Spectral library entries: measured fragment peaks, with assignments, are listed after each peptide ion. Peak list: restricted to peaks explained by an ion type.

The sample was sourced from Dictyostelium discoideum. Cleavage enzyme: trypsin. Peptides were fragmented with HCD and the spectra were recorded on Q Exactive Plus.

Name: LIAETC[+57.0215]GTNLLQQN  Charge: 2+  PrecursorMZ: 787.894
[133.061]=48 (y1)
[199.180]=54 (a2)
[201.087]=14 (internal AE)
[227.176]=36 (b2)
[242.150]=22 (internal LQ)
[243.109]=86 (y2-H2O)
[244.092]=74 (y2-NH3)
[257.124]=34 (internal QQ)
[261.120]=100 (y2)
[298.213]=17 (b3)
[370.209]=11 (internal LQQ)
[371.167]=42 (y3-H2O)
[372.149]=36 (y3-NH3)
[389.178]=58 (y3)
[427.255]=19 (b4)
[502.263]=28 (y4)
[528.307]=15 (b5)
[688.334]=11 (b6)
[729.385]=12 (y6)
[778.894]=20 (parent-H2O²⁺)
[942.440]=13 (b9-H2O)
[943.426]=11 (b9-NH3)
[960.445]=18 (b9)
[1047.499]=11 (y9)
[1055.528]=13 (b10-H2O)
[1056.512]=13 (b10-NH3)
[1073.529]=52 (b10)
[1168.610]=6 (b11-H2O)
[1186.613]=47 (b11)
[1314.676]=29 (b12)
Assignment confidence: firm, 99%

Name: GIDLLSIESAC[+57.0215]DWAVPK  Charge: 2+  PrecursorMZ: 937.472
[129.102]=9 (y1-H2O)
[143.118]=17 (a2)
[147.112]=8 (y1)
[171.113]=8 (b2)
[173.129]=4 (internal LS-CO)
[183.113]=4 (internal LS-H2O)
[201.124]=8 (internal LS)
[226.154]=7 (y2-H2O)
[244.166]=100 (y2)
[286.140]=28 (b3)
[343.234]=18 (y3)
[399.224]=22 (b4)
[484.316]=5 (a5)
[512.307]=8 (b5)
[841.479]=5 (b8)
[875.413]=5 (y7)
[1033.485]=18 (y9)
[1162.527]=22 (y10)
[1362.641]=7 (y12)
[1630.779]=24 (b15)
Assignment confidence: firm, 99%

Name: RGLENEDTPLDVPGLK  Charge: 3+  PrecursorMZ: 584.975
[129.102]=33 (y1-H2O)
[130.086]=17 (y1-NH3)
[143.118]=21 (internal GL-CO)
[147.113]=17 (y1)
[155.081]=20 (internal PG)
[171.113]=18 (internal GL)
[183.150]=21 (internal PL-CO)
[197.129]=5 (internal VP)
[199.072]=5 (internal DT-H2O)
[211.145]=9 (internal PL)
[217.081]=6 (internal DT)
[226.082]=5 (internal EN-H2O)
[244.093]=5 (internal EN)
[260.196]=5 (y2)
[268.166]=12 (internal PGL)
[299.219]=5 (a3)
[317.219]=14 (y3)
[326.171]=22 (internal PLD)
[327.214]=13 (b3)
[414.272]=71 (y4)
[419.755]=100 (y8²⁺)
[428.260]=6 (a4)
[456.255]=22 (b4)
[458.212]=39 (b8²⁺)
[470.279]=5 (y9²⁺)
[513.342]=14 (y5)
[570.302]=30 (b5)
[578.976]=42 (parent-H2O³⁺)
[628.365]=33 (y6)
[699.344]=20 (b6)
[741.453]=17 (y7)
[814.371]=65 (b7)
[838.502]=71 (y8)
[897.410]=5 (b8-H2O)
[915.417]=46 (b8)
[939.547]=4 (y9)
Assignment confidence: firm, 99%